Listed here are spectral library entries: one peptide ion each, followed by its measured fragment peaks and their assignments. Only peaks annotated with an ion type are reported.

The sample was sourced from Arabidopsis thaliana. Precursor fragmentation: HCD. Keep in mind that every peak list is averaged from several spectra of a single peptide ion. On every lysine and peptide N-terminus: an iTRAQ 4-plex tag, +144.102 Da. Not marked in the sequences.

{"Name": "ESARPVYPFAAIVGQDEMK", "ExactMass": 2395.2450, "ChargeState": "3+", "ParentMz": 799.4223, "peakList": [[101.071, 8, "Q immonium"], [102.054, 8, "E immonium"], [104.053, 9, "M immonium"], [136.076, 33, "Y immonium"], [145.109, 60, "cleaved tag"], [217.135, 19, "internal PF-CO"], [245.129, 15, "internal PF"], [246.159, 9, "a(1)"], [291.215, 92, "y(1)"], [294.665, 12, "b(4)++"], [316.166, 25, "internal PFA"], [422.257, 58, "y(2)"], [474.257, 50, "b(7)++"], [522.785, 89, "b(8)++"], [533.289, 26, "y(3)-H2O"], [551.299, 20, "y(3)"], [596.319, 79, "b(9)++"], [631.836, 100, "b(10)++"], [666.323, 17, "y(4)"], [667.356, 25, "b(11)++"], [851.407, 33, "y(6)"], [852.400, 14, "y(6) M+1"], [919.508, 15, "a(7)"], [947.513, 40, "b(7)"], [950.469, 11, "y(7)"], [1191.640, 9, "b(9)"]]}
Posterior probability: 99%

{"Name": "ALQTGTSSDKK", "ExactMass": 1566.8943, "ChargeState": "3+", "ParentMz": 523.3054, "peakList": [[101.071, 12, "Q immonium"], [145.109, 56, "cleaved tag"], [159.076, 4, "internal TG"], [188.151, 28, "a(1)"], [212.102, 4, "internal QT-H2O"], [216.146, 48, "b(1)"], [230.113, 5, "internal QT"], [242.151, 7, "internal LQ"], [282.210, 100, "y(2)++"], [291.215, 45, "y(1)"], [301.235, 7, "a(2)"], [329.230, 21, "b(2)"], [383.240, 8, "y(4)++"], [426.756, 11, "y(5)++"], [429.295, 7, "a(3)"], [457.290, 21, "b(3)"], [477.280, 6, "y(6)++"], [505.791, 8, "y(7)++"], [540.322, 5, "b(4)-H2O"], [556.314, 8, "y(8)++"], [563.412, 54, "y(2)"], [611.337, 4, "y(9)-H2O++"], [611.829, 10, "y(9)-NH3++"], [615.361, 5, "b(5)"], [678.438, 5, "y(3)"], [765.473, 8, "y(4)"], [852.501, 11, "y(5)"], [953.556, 5, "y(6)"], [1010.574, 8, "y(7)"], [1111.615, 9, "y(8)"]]}
Posterior probability: 99%

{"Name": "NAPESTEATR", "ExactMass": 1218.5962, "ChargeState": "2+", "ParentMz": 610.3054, "peakList": [[102.055, 3, "E immonium"], [145.109, 88, "cleaved tag"], [158.092, 21, "y(1)-NH3"], [173.090, 5, "internal AT"], [175.118, 54, "y(1)"], [199.108, 10, "internal PE-CO"], [201.087, 3, "internal EA"], [227.102, 20, "internal PE"], [231.157, 27, "a(1)"], [259.152, 100, "b(1)"], [276.167, 8, "y(2)"], [296.125, 7, "internal PES-H2O"], [302.193, 17, "a(2)"], [314.134, 11, "internal PES"], [330.192, 15, "b(2)"], [347.203, 34, "y(3)"], [476.246, 5, "y(4)"], [556.282, 8, "b(4)"], [577.296, 8, "y(5)"], [615.263, 5, "internal PESTEA"], [625.306, 7, "b(5)-H2O"], [646.310, 5, "y(6)-H2O"], [664.324, 39, "y(6)"], [775.354, 9, "y(7)-H2O"], [793.364, 11, "y(7)"], [872.414, 8, "y(8)-H2O"], [873.402, 10, "b(7)"], [890.418, 55, "y(8)"], [943.431, 4, "y(9)-H2O"], [944.437, 4, "b(8)"], [961.459, 25, "y(9)"]]}
Posterior probability: 99%

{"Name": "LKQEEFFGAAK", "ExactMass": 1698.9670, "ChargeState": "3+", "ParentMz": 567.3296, "peakList": [[102.054, 9, "E immonium"], [145.107, 48, "cleaved tag"], [230.197, 9, "a(1)"], [265.695, 8, "b(2)++"], [291.212, 100, "y(1)"], [329.725, 22, "b(3)++"], [362.248, 42, "y(2)"], [394.245, 61, "b(4)++"], [433.285, 10, "y(3)"], [458.766, 68, "b(5)++"], [490.304, 46, "y(4)"], [532.294, 9, "b(6)++"], [637.367, 14, "y(5)"], [787.484, 7, "b(4)"]]}
Posterior probability: 99%

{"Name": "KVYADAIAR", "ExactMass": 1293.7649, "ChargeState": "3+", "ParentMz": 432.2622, "peakList": [[136.076, 70, "Y immonium"], [145.109, 58, "cleaved tag"], [157.133, 15, "internal AI-CO"], [158.093, 30, "y(1)-NH3"], [159.077, 5, "internal AD-CO"], [175.119, 87, "y(1)"], [185.129, 9, "internal AI"], [187.072, 9, "internal AD"], [209.157, 87, "b(1)++"], [229.130, 32, "y(2)-NH3"], [246.156, 22, "y(2)"], [258.109, 19, "internal ADA"], [258.691, 30, "b(2)++"], [300.156, 5, "internal DAI"], [340.224, 30, "b(3)++"], [342.213, 4, "y(3)-NH3"], [350.136, 8, "internal YAD"], [359.242, 14, "y(3)"], [375.743, 14, "b(4)++"], [413.254, 4, "y(4)-NH3"], [417.307, 13, "b(1)"], [421.171, 7, "internal YADA"], [430.278, 100, "y(4)"], [468.774, 7, "b(6)++"], [488.383, 7, "a(2)"], [516.377, 7, "b(2)"], [545.305, 28, "y(5)"], [616.343, 33, "y(6)"], [779.406, 16, "y(7)"], [865.506, 12, "b(5)"], [878.481, 5, "y(8)"]]}
Posterior probability: 99%

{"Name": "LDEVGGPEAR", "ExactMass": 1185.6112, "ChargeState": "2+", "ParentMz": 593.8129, "peakList": [[127.087, 4, "internal GP-CO"], [145.108, 43, "cleaved tag"], [155.081, 5, "internal GP"], [157.108, 4, "y(1)-H2O"], [158.092, 21, "y(1)-NH3"], [175.119, 59, "y(1)"], [199.108, 29, "internal PE-CO"], [212.102, 5, "internal GGP"], [227.103, 61, "internal PE"], [229.130, 16, "y(2)-NH3"], [230.198, 10, "a(1)"], [245.078, 3, "internal DE"], [246.156, 100, "y(2)"], [258.194, 15, "b(1)"], [284.125, 7, "internal GPE"], [298.140, 14, "internal PEA"], [341.145, 7, "internal GGPE"], [355.162, 3, "internal GPEA"], [373.221, 67, "b(2)"], [455.225, 13, "y(4)-NH3"], [472.252, 7, "y(4)"], [474.268, 16, "a(3)"], [502.263, 47, "b(3)"], [512.246, 8, "y(5)-NH3"], [529.273, 10, "y(5)"], [569.267, 11, "y(6)-NH3"], [573.337, 5, "a(4)"], [586.294, 41, "y(6)"], [601.332, 9, "b(4)"], [658.354, 8, "b(5)"], [668.340, 3, "y(7)-NH3"], [685.363, 38, "y(7)"], [715.374, 16, "b(6)"], [796.395, 10, "y(8)-H2O"], [814.405, 39, "y(8)"], [929.432, 30, "y(9)"]]}
Posterior probability: 99%